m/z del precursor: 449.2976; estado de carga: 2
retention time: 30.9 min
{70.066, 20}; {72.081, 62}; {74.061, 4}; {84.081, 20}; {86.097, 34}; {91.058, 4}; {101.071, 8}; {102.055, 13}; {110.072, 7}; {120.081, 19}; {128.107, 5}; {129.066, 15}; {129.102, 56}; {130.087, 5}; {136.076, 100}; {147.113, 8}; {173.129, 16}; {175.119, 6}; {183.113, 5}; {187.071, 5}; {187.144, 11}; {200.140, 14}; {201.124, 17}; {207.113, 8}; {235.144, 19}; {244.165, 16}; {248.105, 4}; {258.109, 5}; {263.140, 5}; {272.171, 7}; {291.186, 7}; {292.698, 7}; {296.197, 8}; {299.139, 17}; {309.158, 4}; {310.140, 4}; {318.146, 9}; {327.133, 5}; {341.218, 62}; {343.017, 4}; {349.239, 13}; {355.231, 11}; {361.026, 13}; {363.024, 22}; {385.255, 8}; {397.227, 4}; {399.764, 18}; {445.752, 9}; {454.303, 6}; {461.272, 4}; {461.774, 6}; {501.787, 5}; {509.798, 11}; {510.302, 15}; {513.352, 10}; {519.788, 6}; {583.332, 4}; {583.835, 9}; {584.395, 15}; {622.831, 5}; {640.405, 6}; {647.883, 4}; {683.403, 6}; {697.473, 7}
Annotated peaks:
  175.119 y(1)
  272.171 y(2)
  385.255 y(3)
  513.352 y(4)
  292.698 y(5)^2
  697.473 y(6)
  349.239 y(6)^2
  399.764 y(7)^2
  201.124 b(2)
  183.113 b(2)-H2O
  296.197 b(3)-H2O
  173.129 a(2)
  70.066 imm. P
  72.081 imm. V
  74.061 imm. T
  84.081 imm. K-NH3
  86.097 imm. L/I
Best candidate: VTIAKIPR (confidence 0.99)
Formula: C41H76N12O10
Share of listed intensity explained: 30%
Cleavages seen: 7 of 7
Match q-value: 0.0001
Protein match: Density-regulated protein (Denr, Q9CQJ6)
Position in protein: 115-122
Species: Mus musculus
Measured neutral mass: 896.581 Da
Order not fixed by the main ion series: none

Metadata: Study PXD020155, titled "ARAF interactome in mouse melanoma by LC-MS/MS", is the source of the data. The sample was obtained from Mus musculus. Peptides were generated by digestion with trypsin. Fragmentation: HCD; instrument: Q Exactive HF-X.